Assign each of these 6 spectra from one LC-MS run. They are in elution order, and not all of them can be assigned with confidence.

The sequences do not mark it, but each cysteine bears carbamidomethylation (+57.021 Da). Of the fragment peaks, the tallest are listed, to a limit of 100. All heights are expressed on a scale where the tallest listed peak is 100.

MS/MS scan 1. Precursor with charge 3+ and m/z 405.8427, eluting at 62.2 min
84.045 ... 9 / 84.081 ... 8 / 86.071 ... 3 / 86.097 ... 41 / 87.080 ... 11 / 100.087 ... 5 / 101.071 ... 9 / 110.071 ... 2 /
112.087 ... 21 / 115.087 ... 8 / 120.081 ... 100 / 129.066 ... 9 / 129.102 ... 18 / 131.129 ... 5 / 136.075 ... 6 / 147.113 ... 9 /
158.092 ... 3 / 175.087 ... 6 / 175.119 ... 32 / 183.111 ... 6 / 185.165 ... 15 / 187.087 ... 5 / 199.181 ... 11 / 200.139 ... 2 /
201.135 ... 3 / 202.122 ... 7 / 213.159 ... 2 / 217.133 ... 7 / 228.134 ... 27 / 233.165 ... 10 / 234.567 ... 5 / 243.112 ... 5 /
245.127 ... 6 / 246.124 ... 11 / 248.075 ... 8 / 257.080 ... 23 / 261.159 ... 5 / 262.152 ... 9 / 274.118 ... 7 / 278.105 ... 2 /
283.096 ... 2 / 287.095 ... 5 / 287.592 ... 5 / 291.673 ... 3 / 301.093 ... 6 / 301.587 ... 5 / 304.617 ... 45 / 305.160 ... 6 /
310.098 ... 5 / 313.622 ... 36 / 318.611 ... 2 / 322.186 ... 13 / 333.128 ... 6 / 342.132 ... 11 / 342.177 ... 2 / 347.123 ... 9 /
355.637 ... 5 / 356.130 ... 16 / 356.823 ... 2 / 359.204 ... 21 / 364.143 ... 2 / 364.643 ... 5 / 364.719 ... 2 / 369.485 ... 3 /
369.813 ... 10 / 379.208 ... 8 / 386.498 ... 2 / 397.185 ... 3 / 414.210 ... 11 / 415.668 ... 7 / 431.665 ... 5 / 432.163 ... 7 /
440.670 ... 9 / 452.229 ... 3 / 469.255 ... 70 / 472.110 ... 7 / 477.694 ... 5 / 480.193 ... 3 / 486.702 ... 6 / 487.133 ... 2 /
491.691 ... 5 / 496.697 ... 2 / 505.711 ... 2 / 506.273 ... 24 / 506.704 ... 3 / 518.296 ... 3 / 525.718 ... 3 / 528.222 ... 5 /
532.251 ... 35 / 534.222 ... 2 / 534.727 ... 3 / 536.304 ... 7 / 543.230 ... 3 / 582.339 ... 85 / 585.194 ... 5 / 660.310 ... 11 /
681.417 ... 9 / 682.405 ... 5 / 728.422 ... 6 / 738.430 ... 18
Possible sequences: none found
Measured neutral mass: 1214.506 Da

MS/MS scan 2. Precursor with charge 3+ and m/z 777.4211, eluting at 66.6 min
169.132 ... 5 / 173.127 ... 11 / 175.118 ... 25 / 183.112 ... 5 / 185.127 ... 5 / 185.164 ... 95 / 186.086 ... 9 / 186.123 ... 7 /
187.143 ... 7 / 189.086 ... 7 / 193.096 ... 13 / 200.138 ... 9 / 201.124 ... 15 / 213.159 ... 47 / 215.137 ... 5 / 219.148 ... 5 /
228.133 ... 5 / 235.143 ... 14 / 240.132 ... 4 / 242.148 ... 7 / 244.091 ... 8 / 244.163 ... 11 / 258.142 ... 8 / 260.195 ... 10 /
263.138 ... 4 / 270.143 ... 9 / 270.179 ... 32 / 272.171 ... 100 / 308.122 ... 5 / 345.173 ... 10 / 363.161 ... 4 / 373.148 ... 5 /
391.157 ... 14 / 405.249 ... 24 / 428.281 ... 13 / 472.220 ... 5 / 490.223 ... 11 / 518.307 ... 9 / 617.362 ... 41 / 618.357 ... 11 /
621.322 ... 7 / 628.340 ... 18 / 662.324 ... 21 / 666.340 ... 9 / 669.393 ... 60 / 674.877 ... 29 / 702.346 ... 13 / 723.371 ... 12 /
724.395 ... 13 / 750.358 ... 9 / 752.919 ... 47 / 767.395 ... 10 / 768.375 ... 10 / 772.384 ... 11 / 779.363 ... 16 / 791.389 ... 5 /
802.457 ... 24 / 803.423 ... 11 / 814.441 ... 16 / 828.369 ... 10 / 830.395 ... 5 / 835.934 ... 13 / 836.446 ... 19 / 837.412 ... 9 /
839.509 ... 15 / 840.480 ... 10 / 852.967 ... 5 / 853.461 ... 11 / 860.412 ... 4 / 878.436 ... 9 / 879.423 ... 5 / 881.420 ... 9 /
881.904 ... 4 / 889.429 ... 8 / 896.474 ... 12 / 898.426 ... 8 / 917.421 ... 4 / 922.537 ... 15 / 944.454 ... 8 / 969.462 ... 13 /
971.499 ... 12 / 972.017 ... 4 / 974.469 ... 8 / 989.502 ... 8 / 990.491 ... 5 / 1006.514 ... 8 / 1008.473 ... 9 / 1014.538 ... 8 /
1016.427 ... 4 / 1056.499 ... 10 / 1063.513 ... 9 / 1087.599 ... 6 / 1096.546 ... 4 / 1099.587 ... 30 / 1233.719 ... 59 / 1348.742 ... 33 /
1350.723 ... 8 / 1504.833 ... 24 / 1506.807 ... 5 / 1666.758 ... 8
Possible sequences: no reliable match
Measured neutral mass: 2329.241 Da

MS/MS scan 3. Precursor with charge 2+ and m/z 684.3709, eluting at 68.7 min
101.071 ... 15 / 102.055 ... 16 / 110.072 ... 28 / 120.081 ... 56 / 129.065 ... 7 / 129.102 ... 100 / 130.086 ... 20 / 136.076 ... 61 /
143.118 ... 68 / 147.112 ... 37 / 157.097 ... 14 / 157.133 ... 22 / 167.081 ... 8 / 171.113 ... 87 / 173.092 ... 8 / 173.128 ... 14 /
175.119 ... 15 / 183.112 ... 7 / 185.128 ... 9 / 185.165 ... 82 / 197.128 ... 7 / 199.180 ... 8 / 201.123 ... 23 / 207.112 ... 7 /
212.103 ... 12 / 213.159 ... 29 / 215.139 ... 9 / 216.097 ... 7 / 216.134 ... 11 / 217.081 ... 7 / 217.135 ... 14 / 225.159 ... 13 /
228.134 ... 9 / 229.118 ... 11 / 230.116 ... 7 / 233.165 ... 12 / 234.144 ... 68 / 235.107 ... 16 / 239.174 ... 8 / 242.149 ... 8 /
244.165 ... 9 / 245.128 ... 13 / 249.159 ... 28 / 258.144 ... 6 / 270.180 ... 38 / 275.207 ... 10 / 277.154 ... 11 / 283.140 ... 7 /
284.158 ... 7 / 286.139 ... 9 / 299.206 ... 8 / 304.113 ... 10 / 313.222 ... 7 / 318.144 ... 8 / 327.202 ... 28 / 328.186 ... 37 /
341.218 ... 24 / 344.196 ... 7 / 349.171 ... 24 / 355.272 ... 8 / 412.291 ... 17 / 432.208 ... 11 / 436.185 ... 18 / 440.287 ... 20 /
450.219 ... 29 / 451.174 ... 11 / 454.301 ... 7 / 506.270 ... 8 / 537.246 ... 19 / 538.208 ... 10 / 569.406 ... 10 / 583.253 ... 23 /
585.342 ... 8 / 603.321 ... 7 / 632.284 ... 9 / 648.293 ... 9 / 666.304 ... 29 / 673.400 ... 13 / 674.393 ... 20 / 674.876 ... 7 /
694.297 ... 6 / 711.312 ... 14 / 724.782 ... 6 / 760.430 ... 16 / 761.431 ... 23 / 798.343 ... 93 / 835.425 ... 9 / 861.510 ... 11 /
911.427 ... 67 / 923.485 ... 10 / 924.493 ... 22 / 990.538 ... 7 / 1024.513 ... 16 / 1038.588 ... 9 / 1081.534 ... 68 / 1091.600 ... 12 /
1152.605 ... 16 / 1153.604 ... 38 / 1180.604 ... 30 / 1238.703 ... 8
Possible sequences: {"LYTEYEPLVIK": "40%"}
Measured neutral mass: 1366.727 Da
Assigned peaks: 102.055 -> imm E, 129.102 -> y1-H2O, 130.086 -> y1-NH3, 136.076 -> imm Y, 147.112 -> y1, 249.159 -> a2, 277.154 -> b2, 341.218 -> y6-NH3²⁺, 569.406 -> y5, 861.510 -> y7, 990.538 -> y8, 1091.600 -> y9

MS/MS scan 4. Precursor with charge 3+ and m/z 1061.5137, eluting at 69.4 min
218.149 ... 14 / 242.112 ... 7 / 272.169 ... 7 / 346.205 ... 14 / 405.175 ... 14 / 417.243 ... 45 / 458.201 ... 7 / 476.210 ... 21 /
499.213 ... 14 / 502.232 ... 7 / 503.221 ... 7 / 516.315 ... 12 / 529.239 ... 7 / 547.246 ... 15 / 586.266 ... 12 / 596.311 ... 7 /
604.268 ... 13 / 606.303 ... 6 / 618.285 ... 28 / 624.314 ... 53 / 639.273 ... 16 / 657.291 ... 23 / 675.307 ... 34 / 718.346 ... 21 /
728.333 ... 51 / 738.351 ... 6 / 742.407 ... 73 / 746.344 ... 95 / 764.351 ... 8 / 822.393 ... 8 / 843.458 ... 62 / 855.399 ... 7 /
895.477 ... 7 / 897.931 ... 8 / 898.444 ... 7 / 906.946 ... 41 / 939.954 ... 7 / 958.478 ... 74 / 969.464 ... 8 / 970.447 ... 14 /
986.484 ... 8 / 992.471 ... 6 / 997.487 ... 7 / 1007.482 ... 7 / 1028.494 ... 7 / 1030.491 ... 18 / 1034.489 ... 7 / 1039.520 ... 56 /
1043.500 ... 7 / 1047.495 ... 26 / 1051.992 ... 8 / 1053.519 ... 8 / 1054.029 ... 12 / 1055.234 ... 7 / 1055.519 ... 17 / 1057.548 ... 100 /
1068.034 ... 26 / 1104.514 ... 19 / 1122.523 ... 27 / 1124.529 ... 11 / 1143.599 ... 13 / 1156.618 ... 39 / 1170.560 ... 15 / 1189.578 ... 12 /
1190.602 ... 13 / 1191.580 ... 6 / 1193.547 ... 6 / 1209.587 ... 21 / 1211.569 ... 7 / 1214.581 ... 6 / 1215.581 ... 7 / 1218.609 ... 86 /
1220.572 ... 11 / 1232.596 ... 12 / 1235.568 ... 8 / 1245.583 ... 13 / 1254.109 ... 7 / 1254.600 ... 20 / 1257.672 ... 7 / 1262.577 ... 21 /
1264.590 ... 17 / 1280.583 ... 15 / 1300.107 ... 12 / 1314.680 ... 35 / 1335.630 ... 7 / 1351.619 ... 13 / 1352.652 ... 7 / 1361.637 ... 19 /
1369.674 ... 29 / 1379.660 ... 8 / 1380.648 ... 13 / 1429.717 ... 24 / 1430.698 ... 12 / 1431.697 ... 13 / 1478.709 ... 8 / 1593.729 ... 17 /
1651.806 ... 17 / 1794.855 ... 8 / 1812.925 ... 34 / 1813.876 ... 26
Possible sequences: unidentified
Measured neutral mass: 3181.519 Da

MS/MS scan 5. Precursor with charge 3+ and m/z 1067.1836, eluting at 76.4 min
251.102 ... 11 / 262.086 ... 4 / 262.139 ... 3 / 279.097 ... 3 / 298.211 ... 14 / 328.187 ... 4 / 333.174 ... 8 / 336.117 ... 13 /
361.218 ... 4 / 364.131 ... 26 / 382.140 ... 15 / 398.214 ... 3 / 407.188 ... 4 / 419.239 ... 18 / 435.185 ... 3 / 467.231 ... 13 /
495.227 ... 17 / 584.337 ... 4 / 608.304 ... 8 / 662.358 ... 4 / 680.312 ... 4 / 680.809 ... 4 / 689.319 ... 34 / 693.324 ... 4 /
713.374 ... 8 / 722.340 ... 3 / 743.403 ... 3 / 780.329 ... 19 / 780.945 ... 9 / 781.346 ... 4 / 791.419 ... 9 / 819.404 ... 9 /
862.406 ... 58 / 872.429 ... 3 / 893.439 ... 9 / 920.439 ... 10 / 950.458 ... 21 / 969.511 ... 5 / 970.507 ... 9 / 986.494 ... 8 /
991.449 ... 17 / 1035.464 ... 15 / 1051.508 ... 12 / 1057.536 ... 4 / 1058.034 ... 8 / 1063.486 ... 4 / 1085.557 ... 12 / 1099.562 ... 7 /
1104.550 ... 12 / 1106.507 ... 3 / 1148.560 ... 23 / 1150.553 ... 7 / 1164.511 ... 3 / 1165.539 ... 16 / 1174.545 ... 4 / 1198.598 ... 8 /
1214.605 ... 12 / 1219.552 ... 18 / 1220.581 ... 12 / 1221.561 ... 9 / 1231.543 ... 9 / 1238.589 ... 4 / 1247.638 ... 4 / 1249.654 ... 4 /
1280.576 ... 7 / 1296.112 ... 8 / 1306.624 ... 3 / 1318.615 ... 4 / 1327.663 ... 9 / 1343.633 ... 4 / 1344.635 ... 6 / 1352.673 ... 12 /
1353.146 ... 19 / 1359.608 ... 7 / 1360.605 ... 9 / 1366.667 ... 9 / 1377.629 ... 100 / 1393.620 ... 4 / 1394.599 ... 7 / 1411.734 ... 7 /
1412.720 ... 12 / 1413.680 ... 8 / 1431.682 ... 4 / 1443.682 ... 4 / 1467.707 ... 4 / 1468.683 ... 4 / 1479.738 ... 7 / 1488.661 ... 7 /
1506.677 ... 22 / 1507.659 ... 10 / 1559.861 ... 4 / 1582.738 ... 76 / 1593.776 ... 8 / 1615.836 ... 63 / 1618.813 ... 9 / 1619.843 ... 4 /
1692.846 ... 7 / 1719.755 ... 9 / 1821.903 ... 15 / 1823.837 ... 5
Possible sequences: unassigned
Measured neutral mass: 3198.529 Da

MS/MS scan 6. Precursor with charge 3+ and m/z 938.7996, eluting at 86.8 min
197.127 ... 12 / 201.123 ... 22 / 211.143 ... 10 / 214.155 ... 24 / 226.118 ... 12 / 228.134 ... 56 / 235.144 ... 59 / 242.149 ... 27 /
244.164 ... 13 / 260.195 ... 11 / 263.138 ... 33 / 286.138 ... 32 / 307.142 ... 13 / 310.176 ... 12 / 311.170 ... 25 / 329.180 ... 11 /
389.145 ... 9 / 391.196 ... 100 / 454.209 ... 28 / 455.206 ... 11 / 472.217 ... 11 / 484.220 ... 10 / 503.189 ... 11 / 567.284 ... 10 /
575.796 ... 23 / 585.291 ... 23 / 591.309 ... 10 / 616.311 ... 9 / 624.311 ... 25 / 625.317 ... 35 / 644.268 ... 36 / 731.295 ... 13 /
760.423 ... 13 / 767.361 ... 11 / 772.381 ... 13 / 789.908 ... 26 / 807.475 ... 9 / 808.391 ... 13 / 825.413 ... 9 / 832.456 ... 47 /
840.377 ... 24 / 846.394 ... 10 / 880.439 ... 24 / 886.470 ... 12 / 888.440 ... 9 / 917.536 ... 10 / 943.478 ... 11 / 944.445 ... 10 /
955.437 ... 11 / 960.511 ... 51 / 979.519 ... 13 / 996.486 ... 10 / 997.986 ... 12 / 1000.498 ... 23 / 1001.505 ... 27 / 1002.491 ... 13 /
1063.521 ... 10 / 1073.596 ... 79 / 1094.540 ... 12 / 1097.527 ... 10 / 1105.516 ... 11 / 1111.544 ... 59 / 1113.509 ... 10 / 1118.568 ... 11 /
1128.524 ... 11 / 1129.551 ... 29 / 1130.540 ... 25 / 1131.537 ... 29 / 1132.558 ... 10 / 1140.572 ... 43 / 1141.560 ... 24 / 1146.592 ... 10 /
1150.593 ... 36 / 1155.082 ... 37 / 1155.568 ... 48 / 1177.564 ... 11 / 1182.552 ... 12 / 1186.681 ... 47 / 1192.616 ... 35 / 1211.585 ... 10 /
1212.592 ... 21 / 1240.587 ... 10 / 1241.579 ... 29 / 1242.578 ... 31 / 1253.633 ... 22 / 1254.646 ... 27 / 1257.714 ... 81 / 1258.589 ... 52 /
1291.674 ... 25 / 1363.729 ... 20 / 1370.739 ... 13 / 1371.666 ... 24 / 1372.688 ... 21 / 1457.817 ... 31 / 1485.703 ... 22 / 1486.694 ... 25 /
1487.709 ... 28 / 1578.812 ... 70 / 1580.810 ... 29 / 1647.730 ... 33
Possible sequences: not identified
Measured neutral mass: 2813.377 Da

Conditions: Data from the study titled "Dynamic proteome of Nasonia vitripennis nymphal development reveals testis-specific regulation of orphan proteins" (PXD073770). The material is from Nasonia vitripennis. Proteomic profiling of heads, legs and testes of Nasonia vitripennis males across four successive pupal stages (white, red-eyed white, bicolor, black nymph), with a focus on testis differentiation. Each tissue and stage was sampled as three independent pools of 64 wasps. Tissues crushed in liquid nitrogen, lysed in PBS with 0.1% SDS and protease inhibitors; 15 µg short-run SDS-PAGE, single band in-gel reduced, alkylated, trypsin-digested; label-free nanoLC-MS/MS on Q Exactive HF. Proteins were proteolysed with trypsin. Which instrument? Q Exactive HF.